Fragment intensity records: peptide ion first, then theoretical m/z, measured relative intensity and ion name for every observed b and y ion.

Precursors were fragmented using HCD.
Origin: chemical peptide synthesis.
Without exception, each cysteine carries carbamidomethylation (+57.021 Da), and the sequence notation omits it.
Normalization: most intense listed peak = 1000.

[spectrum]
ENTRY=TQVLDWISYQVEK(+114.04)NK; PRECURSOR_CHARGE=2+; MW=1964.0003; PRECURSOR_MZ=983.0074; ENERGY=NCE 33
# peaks
(230.114, 1000)(b2) (261.156, 100)(y2) (329.182, 480)(b3)
(442.266, 50)(b4) (503.294, 210)(y3) (557.293, 120)(b5)
(632.336, 210)(y4) (731.405, 170)(y5) (743.372, 70)(b6)
(762.378, 30)(y11^2) (856.456, 40)(b7) (859.463, 130)(y6)
(1022.527, 140)(y7) (1109.559, 540)(y8) (1222.643, 250)(y9)
(1408.722, 150)(y10) (1523.749, 150)(y11) (1636.833, 40)(y12)

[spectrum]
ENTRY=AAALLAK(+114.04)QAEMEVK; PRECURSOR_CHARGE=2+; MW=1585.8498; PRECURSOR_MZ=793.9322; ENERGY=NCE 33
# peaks
(143.081, 230)(b2) (147.113, 220)(y1) (214.119, 1000)(b3)
(246.181, 200)(y2) (327.203, 560)(b4) (375.224, 110)(y3)
(440.287, 230)(b5) (506.264, 240)(y4) (511.324, 60)(b6)
(538.774, 100)(y8^2) (574.292, 110)(y9^2) (630.834, 130)(y10^2)
(635.307, 150)(y5) (687.376, 60)(y11^2) (706.344, 310)(y6)
(722.895, 50)(y12^2) (753.462, 40)(b7) (834.403, 380)(y7)
(881.520, 40)(b8) (1076.541, 570)(y8) (1147.578, 960)(y9)
(1260.662, 510)(y10) (1373.746, 60)(y11)

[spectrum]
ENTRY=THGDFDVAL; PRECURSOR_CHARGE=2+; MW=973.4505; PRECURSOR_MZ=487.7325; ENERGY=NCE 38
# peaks
(132.102, 780)(y1) (203.139, 360)(y2) (239.114, 730)(b2)
(296.135, 100)(b3) (337.132, 20)(b6^2) (411.162, 180)(b4)
(558.231, 160)(b5) (673.258, 1000)(b6) (772.326, 180)(b7)
(843.363, 20)(b8)

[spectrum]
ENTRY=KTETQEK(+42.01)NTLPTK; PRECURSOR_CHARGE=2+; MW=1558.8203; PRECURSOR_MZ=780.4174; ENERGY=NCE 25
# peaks
(147.113, 30)(y1) (230.150, 30)(b2) (345.213, 1000)(y3)
(359.193, 40)(b3) (458.297, 90)(y4) (551.772, 30)(b9^2)
(559.345, 30)(y5) (673.388, 40)(y6) (707.365, 40)(b12^2)
(716.370, 90)(y12^2) (717.341, 50)(b6) (843.493, 80)(y7)
(887.447, 50)(b7) (972.536, 100)(y8) (1001.490, 30)(b8)
(1100.595, 40)(y9) (1102.537, 100)(b9) (1201.642, 120)(y10)
(1215.622, 720)(b10) (1330.685, 130)(y11) (1413.722, 40)(b12)
(1431.733, 210)(y12)

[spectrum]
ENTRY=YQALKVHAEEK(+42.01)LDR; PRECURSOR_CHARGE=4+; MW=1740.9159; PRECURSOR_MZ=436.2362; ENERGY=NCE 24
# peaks
(175.119, 230)(y1) (202.119, 80)(y3^2) (287.171, 100)(y4^2)
(290.146, 760)(y2) (292.129, 250)(b2) (363.166, 80)(b3)
(403.230, 1000)(y3) (447.238, 60)(b11^3) (460.593, 40)(y11^3)
(476.250, 40)(b4) (484.272, 220)(y12^3) (484.933, 30)(b12^3)
(520.780, 140)(b9^2) (526.958, 40)(y13^3) (569.796, 40)(y9^2)
(573.336, 70)(y4) (585.301, 420)(b10^2) (633.844, 60)(y10^2)
(670.354, 220)(b11^2) (690.386, 10)(y11^2) (702.378, 30)(y5)
(831.421, 10)(y6) (840.473, 40)(b7) (911.510, 30)(b8)
(1040.552, 10)(b9)

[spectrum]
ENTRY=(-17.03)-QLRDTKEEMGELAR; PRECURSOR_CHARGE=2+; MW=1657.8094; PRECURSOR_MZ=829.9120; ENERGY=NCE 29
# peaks
(175.119, 1000)(y1) (246.156, 180)(y2) (359.240, 470)(y3)
(381.224, 230)(b3) (496.251, 380)(b4) (545.304, 230)(y5)
(582.290, 130)(y10^2) (639.803, 170)(y11^2) (650.796, 120)(b11^2)
(676.345, 530)(y6) (725.394, 190)(b6) (742.856, 140)(b13^2)
(805.387, 460)(y7) (854.437, 200)(b7) (934.430, 240)(y8)
(983.479, 520)(b8) (1062.525, 160)(y9) (1163.573, 330)(y10)
(1278.599, 260)(y11) (1300.584, 340)(b11) (1484.705, 320)(b13)

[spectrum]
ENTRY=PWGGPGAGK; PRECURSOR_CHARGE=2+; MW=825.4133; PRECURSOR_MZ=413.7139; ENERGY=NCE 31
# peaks
(147.113, 70)(y1) (204.134, 170)(y2) (275.171, 90)(y3)
(284.139, 210)(b2) (332.193, 30)(y4) (341.161, 60)(b3)
(398.182, 50)(b4) (429.246, 300)(y5) (486.267, 220)(y6)
(543.289, 1000)(y7) (552.257, 40)(b6) (729.368, 770)(y8)

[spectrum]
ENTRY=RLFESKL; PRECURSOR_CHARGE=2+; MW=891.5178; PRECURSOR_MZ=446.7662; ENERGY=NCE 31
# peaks
(132.102, 170)(y1) (260.197, 120)(y2) (270.192, 80)(b2)
(347.229, 110)(y3) (381.219, 50)(b6^2) (417.261, 280)(b3)
(546.303, 1000)(b4) (633.336, 950)(b5) (761.430, 390)(b6)